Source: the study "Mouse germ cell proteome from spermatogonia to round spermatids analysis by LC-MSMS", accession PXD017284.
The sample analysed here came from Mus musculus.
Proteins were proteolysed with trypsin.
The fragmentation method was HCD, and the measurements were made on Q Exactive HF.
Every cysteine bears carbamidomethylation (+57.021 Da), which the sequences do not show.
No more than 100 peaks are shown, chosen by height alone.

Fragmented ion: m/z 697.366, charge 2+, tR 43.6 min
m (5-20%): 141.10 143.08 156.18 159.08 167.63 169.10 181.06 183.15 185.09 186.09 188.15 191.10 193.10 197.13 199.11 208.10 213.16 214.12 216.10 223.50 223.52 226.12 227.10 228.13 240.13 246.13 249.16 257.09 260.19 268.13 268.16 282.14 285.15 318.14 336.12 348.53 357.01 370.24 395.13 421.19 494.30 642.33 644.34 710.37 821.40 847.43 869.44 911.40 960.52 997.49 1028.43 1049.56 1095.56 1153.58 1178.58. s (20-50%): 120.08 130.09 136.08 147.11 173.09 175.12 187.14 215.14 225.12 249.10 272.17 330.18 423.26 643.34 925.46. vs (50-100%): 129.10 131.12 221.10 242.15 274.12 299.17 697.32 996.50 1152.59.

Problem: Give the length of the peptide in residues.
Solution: The peptide is 13 residues long.

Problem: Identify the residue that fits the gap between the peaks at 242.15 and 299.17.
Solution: The peaks are 57.02 apart, matching glycine (G) with residue mass 57.02.

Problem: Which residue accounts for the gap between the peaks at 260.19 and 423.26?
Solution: Here the gap is 163.07, a match for tyrosine (Y) with its residue mass of 163.06.

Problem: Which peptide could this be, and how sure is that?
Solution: LQGVASQSEAYLK (0.99)

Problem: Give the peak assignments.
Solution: 147.11 y1, 260.19 y2, 423.26 y3, 494.30 y4, 710.37 y6, 925.46 y8, 996.50 y9, 1095.56 y10, 1152.59 y11, 242.15 b2, 299.17 b3, 129.10 y1-H2O, 130.09 y1-NH3, 821.40 y7-NH3, 225.12 b2-NH3, 282.14 b3-NH3, 228.13 int. GVA, 285.15 int. QGV, 136.08 immonium Y, 1153.58 y11 iso1

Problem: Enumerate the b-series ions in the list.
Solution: b2 and b3.

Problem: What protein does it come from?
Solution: E3 ubiquitin-protein ligase TTC3 (Ttc3, O88196), residues 1640 to 1652.

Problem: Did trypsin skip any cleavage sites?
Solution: No site was missed.